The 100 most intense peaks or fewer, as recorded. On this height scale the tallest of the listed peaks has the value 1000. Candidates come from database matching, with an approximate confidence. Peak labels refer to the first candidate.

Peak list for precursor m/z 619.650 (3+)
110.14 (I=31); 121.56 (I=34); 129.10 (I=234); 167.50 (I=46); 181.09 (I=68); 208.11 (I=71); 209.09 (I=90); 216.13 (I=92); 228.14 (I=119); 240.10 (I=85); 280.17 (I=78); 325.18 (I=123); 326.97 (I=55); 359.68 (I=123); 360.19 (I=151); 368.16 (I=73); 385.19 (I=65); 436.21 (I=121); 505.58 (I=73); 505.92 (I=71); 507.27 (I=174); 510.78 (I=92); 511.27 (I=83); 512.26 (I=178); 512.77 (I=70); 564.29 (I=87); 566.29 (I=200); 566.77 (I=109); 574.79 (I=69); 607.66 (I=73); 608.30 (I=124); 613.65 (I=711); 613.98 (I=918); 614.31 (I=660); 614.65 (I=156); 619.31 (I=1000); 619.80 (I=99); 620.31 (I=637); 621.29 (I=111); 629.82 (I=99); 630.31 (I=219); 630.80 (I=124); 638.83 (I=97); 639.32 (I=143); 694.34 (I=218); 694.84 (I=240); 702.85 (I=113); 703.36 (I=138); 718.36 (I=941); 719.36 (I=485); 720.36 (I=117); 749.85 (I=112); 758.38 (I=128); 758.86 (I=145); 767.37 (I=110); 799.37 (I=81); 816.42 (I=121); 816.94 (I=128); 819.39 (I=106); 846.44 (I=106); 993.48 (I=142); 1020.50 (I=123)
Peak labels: 360.19: y4, 507.27: y5, 718.36: y7, 359.68: y7²⁺, 846.44: y8, 1020.50: y10, 574.79: y11²⁺, 638.83: y12²⁺, 702.85: y13²⁺, 816.42: y15²⁺, 325.18: b3, 566.29: y11-NH3²⁺, 629.82: y12-H2O²⁺, 630.31: y12-NH3²⁺, 694.34: y13-NH3²⁺, 758.38: y14-NH3²⁺, 208.11: b2-H2O, 209.09: b2-NH3, 436.21: b4-NH3, 564.29: b5-NH3, 819.39: b7-H2O, 993.48: b9-H2O, 613.65: prec-H2O³⁺, 613.98: prec-NH3³⁺, 216.13: int SK, 614.31: prec-NH3³⁺ 13C, 614.65: prec-NH3³⁺ 13C2, 694.84: y13-NH3²⁺ 13C, 703.36: y13²⁺ 13C, 719.36: y7 13C
What it could be:
- QPVQQQQSSKPNFGAGR 0.99
Mods: none
Chemical formula: C78H125N27O26
Monoisotopic mass: 1855.9289 Da
Matched intensity: 61%
Bonds covered: 10 of 16
Measured neutral mass: 1855.928 Da

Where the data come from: Sample conditions: organism: Saccharomyces cerevisiae. The peptides result from digestion with trypsin. Precursors were fragmented using HCD.